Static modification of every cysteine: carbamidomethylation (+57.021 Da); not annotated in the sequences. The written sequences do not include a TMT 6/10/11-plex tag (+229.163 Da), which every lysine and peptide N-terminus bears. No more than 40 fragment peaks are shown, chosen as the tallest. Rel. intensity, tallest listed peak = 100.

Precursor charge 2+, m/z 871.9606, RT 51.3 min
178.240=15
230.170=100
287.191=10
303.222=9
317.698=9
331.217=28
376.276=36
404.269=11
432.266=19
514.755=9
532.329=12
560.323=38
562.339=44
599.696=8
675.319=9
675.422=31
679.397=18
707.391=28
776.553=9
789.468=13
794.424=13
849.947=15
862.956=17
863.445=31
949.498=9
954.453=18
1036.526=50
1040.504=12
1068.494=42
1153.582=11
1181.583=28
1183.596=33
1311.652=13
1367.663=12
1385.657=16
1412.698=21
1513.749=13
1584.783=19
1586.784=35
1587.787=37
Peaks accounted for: 230.170 whole tag, 303.222 a1, 331.217 b1, 376.276 y1, 404.269 a2, 432.266 b2, 532.329 a3, 560.323 b3, 562.339 y3, 675.422 y4, 679.397 a4, 707.391 b4, 789.468 y5, 794.424 b5, 862.956 p-H2O++, 863.445 p-NH3++, 949.498 y6, 954.453 b6, 1036.526 y7, 1040.504 a7, 1068.494 b7, 1153.582 a8, 1181.583 b8, 1183.596 y8, 1311.652 y9, 1412.698 y10
Plausible peptides:
1. TTQFSCNLGEK [99%]
Modified residues: only the fixed ones
Molecular formula: C69[13C]8H125N17[15N]2O24S
Calculated mass: 1741.9075 Da
Precursor mass error: -0.5 ppm
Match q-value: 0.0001

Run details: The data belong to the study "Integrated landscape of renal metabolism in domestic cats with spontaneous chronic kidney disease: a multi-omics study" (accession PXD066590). The sample analysed here came from Felis catus. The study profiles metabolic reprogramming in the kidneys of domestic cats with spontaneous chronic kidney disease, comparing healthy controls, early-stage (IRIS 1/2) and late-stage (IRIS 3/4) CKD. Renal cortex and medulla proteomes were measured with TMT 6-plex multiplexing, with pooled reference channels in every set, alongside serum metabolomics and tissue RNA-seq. Conditions of this sample: material: kidney medulla. The peptides come from proteins digested with trypsin. The spectra were recorded on Orbitrap Fusion Lumos.